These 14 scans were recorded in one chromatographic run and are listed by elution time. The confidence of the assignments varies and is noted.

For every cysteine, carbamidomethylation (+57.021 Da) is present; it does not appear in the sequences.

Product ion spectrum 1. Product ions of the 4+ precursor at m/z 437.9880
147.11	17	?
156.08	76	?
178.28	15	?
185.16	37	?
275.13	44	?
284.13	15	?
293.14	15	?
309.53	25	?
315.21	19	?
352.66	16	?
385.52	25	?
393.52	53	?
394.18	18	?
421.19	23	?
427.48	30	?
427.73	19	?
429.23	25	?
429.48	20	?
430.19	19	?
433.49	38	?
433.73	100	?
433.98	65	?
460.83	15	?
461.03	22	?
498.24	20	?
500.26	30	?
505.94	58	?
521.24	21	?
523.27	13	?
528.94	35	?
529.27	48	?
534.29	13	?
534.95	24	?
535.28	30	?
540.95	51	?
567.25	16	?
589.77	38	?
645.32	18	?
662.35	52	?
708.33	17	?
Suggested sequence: no confident match

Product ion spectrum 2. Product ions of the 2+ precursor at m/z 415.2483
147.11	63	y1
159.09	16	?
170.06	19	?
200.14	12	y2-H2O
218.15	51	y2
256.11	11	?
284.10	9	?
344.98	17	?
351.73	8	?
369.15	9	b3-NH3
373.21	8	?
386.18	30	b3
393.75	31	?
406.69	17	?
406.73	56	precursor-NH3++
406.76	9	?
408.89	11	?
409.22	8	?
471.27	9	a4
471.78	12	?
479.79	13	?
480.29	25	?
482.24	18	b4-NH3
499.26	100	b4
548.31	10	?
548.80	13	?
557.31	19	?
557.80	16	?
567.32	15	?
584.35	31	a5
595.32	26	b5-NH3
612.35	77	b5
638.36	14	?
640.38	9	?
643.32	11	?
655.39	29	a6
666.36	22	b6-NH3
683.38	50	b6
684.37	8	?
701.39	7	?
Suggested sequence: [+43.0058]-RGEIIAK
Estimated probability: 65%
Competing matches: RVENIAK, 20%; LRNDLAK, 5%

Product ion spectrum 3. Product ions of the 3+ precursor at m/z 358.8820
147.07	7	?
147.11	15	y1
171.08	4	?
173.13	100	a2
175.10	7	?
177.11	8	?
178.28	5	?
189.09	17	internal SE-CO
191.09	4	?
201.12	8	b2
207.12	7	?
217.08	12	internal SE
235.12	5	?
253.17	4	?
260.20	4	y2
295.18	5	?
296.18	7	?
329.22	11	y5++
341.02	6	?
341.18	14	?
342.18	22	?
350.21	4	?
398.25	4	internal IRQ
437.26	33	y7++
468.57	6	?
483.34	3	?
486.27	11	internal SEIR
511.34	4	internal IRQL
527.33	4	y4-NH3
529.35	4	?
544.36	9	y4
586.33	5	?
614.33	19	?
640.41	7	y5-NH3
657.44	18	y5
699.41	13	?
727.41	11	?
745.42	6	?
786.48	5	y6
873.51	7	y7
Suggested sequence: SLSEIRQLK at M+1
Estimated probability: 99%
Modifications: none; Calculated monoisotopic mass: 1072.6241 Da

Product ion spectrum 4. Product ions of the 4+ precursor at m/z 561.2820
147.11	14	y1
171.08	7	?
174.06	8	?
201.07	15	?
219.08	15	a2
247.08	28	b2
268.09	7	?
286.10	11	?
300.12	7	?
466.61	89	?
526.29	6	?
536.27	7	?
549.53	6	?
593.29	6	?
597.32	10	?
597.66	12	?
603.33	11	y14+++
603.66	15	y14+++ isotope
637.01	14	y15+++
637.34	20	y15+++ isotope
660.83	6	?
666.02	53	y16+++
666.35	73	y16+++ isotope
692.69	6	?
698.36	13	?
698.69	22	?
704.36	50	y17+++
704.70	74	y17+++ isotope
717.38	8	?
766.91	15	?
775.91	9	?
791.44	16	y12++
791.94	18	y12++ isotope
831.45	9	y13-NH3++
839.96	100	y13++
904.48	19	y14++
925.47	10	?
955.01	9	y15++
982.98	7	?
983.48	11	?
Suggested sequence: MDSTEPPYSQK[+42.0470]RYEEIVK
Estimated probability: 30%

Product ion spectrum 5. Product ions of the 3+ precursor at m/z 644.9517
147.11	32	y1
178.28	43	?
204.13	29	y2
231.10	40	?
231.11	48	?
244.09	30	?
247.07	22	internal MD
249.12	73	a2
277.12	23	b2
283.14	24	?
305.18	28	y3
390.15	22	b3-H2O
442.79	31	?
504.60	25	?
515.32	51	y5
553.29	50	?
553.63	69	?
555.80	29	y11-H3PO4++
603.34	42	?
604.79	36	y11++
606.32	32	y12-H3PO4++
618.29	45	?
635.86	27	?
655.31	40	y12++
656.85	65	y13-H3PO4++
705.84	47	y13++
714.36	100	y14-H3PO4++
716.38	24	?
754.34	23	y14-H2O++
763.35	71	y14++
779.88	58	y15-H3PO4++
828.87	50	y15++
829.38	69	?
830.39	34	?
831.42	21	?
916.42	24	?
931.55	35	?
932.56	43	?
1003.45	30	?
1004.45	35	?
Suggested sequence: EFMDTTGERSPS[+79.9663]PLTGK
Estimated probability: 50%
Competing matches: EFMDTTGERS[+79.9663]PSPLTGK, 45%

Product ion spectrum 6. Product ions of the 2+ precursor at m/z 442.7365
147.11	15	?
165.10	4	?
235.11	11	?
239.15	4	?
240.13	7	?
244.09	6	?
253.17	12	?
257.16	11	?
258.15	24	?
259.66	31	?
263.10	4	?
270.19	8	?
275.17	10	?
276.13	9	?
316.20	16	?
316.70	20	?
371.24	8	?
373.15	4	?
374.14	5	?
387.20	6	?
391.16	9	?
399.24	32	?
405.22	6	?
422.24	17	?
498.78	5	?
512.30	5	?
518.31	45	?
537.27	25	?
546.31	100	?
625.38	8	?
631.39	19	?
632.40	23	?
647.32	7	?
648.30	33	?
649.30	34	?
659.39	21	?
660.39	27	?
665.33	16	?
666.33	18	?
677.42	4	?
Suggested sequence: no peptide assigned

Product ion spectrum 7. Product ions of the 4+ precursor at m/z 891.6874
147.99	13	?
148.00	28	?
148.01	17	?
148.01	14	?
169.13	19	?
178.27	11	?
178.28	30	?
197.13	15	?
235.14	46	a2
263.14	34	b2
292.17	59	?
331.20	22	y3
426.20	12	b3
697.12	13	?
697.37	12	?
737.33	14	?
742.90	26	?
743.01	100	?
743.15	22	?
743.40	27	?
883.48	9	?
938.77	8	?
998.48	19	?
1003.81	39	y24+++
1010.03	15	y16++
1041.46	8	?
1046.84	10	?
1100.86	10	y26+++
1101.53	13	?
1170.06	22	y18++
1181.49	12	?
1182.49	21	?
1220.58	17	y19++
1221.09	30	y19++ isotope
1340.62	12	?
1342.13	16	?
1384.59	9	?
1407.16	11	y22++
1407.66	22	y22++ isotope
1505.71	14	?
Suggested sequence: YVYKPVMNQTCCPQYTIRCRPLQFQPSK at M+1
Estimated probability: 85%
Modifications: only the fixed ones; Calculated monoisotopic mass: 3561.7142 Da

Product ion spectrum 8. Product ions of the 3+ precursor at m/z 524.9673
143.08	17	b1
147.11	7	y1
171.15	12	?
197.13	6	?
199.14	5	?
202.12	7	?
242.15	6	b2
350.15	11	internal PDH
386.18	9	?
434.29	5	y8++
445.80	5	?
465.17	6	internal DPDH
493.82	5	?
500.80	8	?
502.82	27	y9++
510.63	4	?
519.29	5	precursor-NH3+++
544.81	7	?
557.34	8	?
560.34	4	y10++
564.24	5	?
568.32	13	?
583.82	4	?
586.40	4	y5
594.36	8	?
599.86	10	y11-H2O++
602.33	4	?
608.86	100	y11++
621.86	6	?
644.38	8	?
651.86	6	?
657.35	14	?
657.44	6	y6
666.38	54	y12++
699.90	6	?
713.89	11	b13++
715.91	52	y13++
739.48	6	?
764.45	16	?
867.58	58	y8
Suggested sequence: [+43.0058]-VVDPDHPLAALVRK
Estimated probability: 85%
Modifications: carbamylation on the N-terminus; Calculated monoisotopic mass: 1571.8784 Da; Mass error: +1.1 ppm

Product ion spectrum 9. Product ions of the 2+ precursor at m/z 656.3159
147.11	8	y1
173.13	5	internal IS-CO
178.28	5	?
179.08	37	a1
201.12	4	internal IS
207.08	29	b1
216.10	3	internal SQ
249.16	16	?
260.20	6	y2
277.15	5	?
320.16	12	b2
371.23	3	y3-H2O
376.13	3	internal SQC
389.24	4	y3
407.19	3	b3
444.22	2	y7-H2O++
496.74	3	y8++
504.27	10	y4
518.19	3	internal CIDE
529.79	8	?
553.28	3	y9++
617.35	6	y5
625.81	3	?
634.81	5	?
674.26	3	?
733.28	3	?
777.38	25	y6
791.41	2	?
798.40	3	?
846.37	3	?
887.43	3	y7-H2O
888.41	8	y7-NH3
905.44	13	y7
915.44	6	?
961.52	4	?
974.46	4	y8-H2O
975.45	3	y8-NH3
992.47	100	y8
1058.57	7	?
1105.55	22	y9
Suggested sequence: [+43.0058]-YISQCIDEIK
Estimated probability: 65%

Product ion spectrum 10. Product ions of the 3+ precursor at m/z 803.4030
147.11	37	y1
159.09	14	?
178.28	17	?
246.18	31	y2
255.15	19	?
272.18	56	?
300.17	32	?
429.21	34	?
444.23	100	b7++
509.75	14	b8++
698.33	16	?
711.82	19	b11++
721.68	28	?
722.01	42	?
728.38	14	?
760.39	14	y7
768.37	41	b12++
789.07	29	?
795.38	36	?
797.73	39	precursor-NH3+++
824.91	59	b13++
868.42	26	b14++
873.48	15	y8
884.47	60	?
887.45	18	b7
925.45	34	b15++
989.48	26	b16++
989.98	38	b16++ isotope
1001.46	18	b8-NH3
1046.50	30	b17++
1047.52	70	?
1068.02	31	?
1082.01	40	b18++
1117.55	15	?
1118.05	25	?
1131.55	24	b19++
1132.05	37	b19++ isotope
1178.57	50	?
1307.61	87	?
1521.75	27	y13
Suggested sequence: [+43.0058]-VGRYRPDMPCFLLSNQNAVK
Estimated probability: 40%

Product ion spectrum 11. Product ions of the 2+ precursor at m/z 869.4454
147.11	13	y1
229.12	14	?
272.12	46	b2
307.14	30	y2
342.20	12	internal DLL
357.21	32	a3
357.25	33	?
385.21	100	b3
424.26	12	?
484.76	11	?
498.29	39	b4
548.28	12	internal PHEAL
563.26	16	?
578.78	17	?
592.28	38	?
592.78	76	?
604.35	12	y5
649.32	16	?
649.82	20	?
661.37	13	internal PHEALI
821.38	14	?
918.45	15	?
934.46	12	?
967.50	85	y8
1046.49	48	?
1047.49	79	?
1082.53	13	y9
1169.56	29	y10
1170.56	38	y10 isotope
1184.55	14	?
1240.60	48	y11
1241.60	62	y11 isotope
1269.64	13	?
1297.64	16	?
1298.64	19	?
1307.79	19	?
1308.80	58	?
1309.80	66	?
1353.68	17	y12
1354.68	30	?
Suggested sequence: [+43.0058]-IDLLASDPHEALICK
Estimated probability: 90%
Modifications: carbamylation on the N-terminus; Calculated monoisotopic mass: 1736.8767 Da; Mass error: -0.3 ppm

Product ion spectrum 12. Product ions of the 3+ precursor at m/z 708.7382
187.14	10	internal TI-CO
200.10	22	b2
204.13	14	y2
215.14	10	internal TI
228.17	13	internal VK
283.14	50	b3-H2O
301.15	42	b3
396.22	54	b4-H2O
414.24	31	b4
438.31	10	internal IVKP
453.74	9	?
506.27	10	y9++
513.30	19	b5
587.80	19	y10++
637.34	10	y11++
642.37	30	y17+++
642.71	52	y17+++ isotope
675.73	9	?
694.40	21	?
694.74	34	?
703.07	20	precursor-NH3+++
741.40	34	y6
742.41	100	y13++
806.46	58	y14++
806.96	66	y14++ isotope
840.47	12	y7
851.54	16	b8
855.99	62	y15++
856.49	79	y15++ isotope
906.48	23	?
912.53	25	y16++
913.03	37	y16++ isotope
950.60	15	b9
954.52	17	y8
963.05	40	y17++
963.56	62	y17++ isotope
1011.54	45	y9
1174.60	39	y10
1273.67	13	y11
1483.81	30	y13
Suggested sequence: [+43.0058]-GVTIVKPIVYGNVARYFGK
Estimated probability: 80%

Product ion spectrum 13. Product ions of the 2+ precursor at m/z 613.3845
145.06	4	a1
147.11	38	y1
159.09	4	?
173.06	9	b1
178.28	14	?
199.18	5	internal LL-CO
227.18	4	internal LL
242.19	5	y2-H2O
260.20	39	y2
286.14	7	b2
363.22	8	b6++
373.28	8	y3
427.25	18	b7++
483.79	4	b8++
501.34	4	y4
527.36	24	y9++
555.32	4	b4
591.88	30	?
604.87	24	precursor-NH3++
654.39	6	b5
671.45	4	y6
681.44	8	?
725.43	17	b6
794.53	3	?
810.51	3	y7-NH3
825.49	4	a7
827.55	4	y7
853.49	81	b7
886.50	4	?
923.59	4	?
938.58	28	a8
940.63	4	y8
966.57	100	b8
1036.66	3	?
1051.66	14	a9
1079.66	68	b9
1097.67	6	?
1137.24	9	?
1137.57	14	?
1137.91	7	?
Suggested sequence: [+43.0058]-ELLRVAQILK
Estimated probability: 85%
Modifications: carbamylation on the N-terminus; Calculated monoisotopic mass: 1224.7554 Da; Mass error: -0.8 ppm

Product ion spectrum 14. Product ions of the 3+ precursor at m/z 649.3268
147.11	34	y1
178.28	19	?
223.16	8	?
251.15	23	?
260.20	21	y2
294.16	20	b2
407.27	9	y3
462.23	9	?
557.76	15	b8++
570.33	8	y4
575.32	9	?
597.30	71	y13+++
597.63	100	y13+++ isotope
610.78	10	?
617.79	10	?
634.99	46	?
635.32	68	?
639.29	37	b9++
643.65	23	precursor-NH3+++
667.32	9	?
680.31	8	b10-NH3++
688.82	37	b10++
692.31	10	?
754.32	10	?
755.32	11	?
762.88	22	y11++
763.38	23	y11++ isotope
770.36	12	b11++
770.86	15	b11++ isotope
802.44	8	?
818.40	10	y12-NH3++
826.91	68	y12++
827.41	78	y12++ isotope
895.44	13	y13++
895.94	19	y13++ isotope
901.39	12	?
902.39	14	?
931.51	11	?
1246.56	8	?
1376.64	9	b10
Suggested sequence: [+43.0058]-LHQMEREFYVYFLK
Estimated probability: 75%

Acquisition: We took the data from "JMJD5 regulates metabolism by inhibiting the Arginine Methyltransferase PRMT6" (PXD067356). The study's record names Homo sapiens and Mus musculus. Sample conditions: genotype: JMJD5 catalytically dead mutant. Protein cleavage by trypsin. Mass spectrometer Orbitrap Fusion Lumos, fragmentation HCD.